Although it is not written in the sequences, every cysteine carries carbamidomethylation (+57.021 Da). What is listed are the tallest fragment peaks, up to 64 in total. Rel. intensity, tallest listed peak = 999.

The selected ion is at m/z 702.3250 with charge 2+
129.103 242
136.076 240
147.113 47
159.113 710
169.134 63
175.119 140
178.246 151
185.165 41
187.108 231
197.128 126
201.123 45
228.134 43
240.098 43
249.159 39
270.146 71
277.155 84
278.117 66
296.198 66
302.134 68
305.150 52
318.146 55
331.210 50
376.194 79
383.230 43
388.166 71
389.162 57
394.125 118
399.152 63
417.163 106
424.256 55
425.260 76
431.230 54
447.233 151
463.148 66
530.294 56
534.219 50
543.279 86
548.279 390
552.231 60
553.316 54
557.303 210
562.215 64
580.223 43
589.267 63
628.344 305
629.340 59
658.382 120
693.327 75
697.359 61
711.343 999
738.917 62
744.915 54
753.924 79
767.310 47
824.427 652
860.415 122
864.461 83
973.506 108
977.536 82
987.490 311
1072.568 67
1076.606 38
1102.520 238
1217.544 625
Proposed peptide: SVN[Deamidated]DYLYTASNR [0.99]
Precursor error: -0.7 ppm
Bond coverage: 9 of 11
Order not shown by the fragments: S1-V2, S10-N11
Fragment ions: {"y1": 175.119, "y3": 376.194, "y4": 447.233, "y5": 548.279, "y6": 711.343, "y7": 824.427, "y8": 987.490, "y9": 1102.520, "y10": 1217.544, "b2": 187.108, "b3": 302.134, "b4": 417.163, "b5": 580.223, "b4-H2O": 399.152, "b5-H2O": 562.215, "a2": 159.113, "a5": 552.231, "prec-H2O^2": 693.327, "internal YL-CO": 249.159, "internal YL": 277.155, "internal N[Deamidated]DY": 394.125, "immonium Y": 136.076}

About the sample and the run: Origin (species): Moorella thermoacetica ATCC 39073. The sample: strain: ATCC 39073. Peptides were generated by digestion with trypsin. These are HCD spectra acquired on Orbitrap Fusion Lumos.